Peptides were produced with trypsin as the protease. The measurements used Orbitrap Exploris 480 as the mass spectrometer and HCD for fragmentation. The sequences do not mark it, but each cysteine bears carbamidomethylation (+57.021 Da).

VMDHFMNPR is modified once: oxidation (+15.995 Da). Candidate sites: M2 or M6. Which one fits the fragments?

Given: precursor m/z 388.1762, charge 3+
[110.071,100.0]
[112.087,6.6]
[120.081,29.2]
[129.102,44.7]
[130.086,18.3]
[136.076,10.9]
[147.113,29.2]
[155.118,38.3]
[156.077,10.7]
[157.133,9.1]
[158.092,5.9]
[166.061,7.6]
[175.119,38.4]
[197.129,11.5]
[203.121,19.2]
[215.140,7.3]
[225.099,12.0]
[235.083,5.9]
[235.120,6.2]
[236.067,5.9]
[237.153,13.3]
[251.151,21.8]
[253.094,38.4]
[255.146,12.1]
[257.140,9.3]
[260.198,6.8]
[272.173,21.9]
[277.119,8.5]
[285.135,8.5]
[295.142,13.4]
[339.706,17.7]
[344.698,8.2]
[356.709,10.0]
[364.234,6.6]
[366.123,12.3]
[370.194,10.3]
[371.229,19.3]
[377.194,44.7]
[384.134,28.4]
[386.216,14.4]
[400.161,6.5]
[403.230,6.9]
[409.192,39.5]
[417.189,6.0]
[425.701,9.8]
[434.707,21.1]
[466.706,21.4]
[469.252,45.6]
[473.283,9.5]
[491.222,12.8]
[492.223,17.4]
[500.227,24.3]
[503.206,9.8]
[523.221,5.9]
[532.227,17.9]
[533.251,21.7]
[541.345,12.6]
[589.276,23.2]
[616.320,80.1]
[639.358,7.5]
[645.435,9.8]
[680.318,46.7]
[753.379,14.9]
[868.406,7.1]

The modification resides on M6; written in full, VMDHFM[Oxidation]NPR. On the basis of y6^2 at 409.192, y4 at 533.251 and y5 at 680.318, the site that fits is M6, not M2.

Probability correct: 99%
Peak identities: [(110.071, "H immonium"), (616.320, "y5-64"), (680.318, "y5"), (469.252, "y4-64"), (377.194, "y6-64^2"), (409.192, "y6^2"), (175.119, "y1"), (120.081, "F immonium"), (384.134, "int. MDH"), (500.227, "y8-64^2"), (272.173, "y2"), (533.251, "y4"), (466.706, "y7^2"), (434.707, "y7-64^2"), (203.121, "a2"), (532.227, "y8^2"), (753.379, "y6-64"), (386.216, "y3"), (255.146, "y2-17"), (868.406, "y7-64"), (112.087, "R-17 immonium"), (400.161, "int. DHF"), (158.092, "y1-17"), (523.221, "y8-18^2")]